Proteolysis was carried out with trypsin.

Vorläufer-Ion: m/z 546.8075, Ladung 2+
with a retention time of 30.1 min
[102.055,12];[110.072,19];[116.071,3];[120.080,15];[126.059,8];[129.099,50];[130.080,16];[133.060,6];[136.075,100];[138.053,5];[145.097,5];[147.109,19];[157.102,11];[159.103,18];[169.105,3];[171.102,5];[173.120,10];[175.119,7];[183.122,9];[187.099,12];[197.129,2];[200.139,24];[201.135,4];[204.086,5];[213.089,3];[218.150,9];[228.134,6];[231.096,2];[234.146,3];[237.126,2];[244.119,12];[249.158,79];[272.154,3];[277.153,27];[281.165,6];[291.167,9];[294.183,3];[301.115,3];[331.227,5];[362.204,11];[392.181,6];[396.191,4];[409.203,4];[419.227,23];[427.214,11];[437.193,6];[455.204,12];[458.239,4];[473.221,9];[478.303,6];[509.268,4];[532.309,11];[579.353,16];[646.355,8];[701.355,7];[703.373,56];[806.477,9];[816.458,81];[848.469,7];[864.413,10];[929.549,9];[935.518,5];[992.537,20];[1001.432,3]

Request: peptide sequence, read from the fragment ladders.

The 2+ precursor ion, m/z 546.8075, has neutral mass 1091.600 Da.

y series, read from the C-terminus, beginning at water plus a proton (19.018):
y2 234.146: +215.128 = a gap, perhaps K + S
y3 291.167: +57.021 = G
y4 362.204: +71.037 = A
y5 419.227: +57.023 = G
y6 532.309: +113.082 = L/I
y7 646.355: +114.046 = N
y8 703.373: +57.018 = G
y9 816.458: +113.085 = L/I
y10 929.549: +113.091 = L/I
How far from the last y ion to MH+? 163.06 = Y

These steps get as far as YLLGNLGAG<215.128>, leaving the gaps open. Read L as L or I.

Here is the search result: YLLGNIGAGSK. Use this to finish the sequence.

215.128 = SK (calculated 215.127)
Peptide mass: 1091.598 Da (calculated).

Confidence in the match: 0.99
Ions assigned: 136.08 -> imm(Y), 200.14 -> int(NI-CO), 228.13 -> int(NI), 234.15 -> y(2), 249.16 -> a(2), 277.15 -> b(2), 291.17 -> y(3), 362.20 -> y(4), 419.23 -> y(5), 532.31 -> y(6), 646.36 -> y(7), 703.37 -> y(8), 816.46 -> y(9), 929.55 -> y(10)